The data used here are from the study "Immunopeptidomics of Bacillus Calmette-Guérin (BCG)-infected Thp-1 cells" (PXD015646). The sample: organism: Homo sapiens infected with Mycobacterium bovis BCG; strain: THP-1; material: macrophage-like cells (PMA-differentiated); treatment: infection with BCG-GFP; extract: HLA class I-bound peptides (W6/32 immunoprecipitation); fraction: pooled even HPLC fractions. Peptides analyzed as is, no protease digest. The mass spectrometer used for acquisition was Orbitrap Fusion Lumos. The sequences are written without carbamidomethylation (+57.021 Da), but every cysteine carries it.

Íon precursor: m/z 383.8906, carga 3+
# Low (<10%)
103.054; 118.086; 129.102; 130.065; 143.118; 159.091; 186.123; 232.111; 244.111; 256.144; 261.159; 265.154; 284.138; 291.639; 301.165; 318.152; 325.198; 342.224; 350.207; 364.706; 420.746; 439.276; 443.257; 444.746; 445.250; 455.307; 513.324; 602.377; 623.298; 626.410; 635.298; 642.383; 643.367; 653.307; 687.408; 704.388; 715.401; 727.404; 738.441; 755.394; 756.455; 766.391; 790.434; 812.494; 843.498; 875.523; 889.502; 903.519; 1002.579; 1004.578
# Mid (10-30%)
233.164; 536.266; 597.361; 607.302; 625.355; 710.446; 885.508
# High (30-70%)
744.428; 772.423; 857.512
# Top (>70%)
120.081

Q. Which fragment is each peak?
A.
ion	m/z
y1	118.086
y2	265.154
y5	704.388
y7	889.502
y7 2+	445.250
y8	1002.579
b2	261.159
b5	602.377
b7	885.508
b7 2+	443.257
a2	233.164
a7	857.512
internal-GKR	342.224
internal-GKRP	439.276
internal-LGKR	455.307
imm F	120.081
imm W	159.091

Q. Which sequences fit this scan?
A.
1) FLGKRPWFV	99%

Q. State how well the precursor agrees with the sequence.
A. We calculate m/z 383.8904, so the error is +0.4 ppm.

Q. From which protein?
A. Glutathione S-transferase Mu 4 (GSTM4, Q03013, Homo sapiens), residues 141 to 149.

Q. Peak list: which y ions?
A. y1, y2, y5, y7 and y8.